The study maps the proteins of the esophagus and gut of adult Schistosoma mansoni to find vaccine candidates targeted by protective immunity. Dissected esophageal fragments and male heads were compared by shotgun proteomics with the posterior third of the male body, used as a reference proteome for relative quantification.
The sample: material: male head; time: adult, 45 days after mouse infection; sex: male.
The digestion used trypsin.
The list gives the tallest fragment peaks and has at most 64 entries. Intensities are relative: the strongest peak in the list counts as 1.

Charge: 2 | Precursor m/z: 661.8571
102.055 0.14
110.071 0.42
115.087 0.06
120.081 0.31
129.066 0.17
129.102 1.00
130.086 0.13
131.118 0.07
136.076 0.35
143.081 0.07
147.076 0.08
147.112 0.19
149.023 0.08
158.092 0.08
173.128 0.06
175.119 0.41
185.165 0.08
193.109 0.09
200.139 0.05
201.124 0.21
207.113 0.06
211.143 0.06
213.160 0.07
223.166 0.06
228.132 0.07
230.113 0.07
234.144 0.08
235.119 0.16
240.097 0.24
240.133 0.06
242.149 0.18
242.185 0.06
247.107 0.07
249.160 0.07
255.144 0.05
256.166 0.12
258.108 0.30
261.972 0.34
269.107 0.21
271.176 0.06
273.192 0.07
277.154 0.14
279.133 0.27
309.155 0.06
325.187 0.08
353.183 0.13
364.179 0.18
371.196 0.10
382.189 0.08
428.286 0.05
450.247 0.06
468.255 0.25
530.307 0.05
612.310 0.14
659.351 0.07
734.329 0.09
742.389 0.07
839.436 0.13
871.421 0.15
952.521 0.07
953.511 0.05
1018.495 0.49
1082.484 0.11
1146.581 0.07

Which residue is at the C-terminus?
Lysine, symbol K.

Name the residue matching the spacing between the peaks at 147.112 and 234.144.
For a gap of 87.032, the match is serine (S), with residue mass 87.032.

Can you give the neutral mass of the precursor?
The expression (m/z − 1.00728) × 2 evaluates to 1321.700 Da.

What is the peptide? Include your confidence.
EQIINLGSPHSK, very strong

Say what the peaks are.
y1-H2O 129.10
immonium H 110.07
b2 258.11
y4 468.26
b2-H2O 240.10
y1 147.11
a1 102.06
y6 612.31
y8 839.44
b3-H2O 353.18
y1-NH3 130.09
b3 371.20
y2 234.14
a2 230.11
y4-H2O 450.25

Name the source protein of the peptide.
Protein kinase domain-containing protein (A0A3Q0KTA0), residues 348 to 359.